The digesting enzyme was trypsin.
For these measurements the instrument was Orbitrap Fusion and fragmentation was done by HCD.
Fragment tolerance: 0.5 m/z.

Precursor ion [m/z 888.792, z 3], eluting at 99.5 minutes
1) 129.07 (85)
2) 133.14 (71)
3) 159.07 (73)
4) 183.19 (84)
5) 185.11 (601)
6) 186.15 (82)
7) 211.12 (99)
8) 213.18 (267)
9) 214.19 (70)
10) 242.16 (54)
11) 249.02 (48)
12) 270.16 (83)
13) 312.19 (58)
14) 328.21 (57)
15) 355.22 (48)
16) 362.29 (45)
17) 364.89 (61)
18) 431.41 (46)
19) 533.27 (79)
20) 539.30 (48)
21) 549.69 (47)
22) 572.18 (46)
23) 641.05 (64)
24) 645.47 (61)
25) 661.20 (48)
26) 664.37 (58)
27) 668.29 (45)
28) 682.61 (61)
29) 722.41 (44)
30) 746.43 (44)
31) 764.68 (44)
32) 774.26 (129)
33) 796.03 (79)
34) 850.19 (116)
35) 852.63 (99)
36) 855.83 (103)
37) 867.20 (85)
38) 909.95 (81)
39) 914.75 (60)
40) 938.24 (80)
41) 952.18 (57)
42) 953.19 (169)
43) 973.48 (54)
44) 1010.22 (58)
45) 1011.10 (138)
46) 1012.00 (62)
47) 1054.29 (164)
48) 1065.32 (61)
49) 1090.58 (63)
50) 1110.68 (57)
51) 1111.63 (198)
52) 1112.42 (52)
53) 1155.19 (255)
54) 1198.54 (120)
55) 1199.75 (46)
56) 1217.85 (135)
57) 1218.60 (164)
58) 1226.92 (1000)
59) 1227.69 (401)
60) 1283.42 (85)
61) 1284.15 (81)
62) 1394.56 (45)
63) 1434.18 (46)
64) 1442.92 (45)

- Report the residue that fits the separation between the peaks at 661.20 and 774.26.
  The step is 113.06; leucine or isoleucine (L/I) has residue mass 113.08 and matches it.

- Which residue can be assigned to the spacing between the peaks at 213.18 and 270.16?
  A gap of 56.98 fits glycine (G), residue mass 57.02.

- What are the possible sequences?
  VLGSSNSDSDLFSRLAQILQNGSQK
Assignment confidence: 0.99
Could also be: n/a

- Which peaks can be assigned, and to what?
  129.07 (y1-H2O) | 185.11 (a2) | 213.18 (b2) | 242.16 (a3) | 270.16 (b3) | 362.29 (y3) | 533.27 (y5) | 645.47 (b7) | 661.20 (y6) | 774.26 (y7) | 855.83 (y24³⁺) | 909.95 (y16²⁺) | 953.19 (y17²⁺) | 1054.29 (y19²⁺) | 1198.54 (y22²⁺) | 1217.85 (y23-H2O²⁺) | 1226.92 (y23²⁺) | 1283.42 (y24²⁺) | 1442.92 (y13)